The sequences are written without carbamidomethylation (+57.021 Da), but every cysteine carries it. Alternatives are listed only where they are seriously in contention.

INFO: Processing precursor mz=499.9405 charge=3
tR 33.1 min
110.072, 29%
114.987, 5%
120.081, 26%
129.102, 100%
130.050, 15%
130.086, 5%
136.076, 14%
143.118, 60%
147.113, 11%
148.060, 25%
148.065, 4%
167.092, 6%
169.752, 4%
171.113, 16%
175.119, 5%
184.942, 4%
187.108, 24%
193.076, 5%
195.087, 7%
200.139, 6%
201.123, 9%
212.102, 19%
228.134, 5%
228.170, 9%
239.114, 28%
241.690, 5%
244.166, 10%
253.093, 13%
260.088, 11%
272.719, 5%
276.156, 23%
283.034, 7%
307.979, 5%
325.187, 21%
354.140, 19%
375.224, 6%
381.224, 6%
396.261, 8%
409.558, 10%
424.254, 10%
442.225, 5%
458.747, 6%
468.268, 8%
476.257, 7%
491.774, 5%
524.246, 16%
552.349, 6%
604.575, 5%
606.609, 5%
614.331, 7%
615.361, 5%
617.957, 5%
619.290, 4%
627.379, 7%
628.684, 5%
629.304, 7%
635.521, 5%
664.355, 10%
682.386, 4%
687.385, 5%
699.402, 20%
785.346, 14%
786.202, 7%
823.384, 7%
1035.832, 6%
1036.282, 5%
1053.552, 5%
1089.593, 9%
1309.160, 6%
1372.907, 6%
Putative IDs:
- AVTHDFKPNIVKE (very high)
Mods: none
Calculated monoisotopic mass: 1496.7987 Da
Matched intensity: 41%
Cleavages seen: 8 of 12
Taxon: Sparus aurata
Precursor neutral mass: 1496.800 Da
Identified fragments: 110.072 = immonium H, 120.081 = immonium F, 130.050 = y(1)-H2O+, 143.118 = a(2)+, 148.060 = y(1)+, 171.113 = b(2)+, 244.166 = a(3)+, 276.156 = y(2)+, 325.187 = internal PNI, 354.140 = internal THD, 375.224 = y(3)+, 409.558 = y(10)+++, 424.254 = internal PNIV, 524.246 = b(5)+, 552.349 = internal PNIVK, 664.355 = y(11)++, 699.402 = y(6)+, 1089.593 = y(9)+

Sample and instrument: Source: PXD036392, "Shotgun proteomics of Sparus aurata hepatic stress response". Origin (species): Sparus aurata. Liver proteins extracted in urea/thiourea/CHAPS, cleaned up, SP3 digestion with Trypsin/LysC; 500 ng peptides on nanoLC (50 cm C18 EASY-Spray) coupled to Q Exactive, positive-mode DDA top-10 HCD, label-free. Sample conditions: material: liver; trial: hypoxia; time: 48 h. Protease used: trypsin. Mass spectrometer: Q Exactive.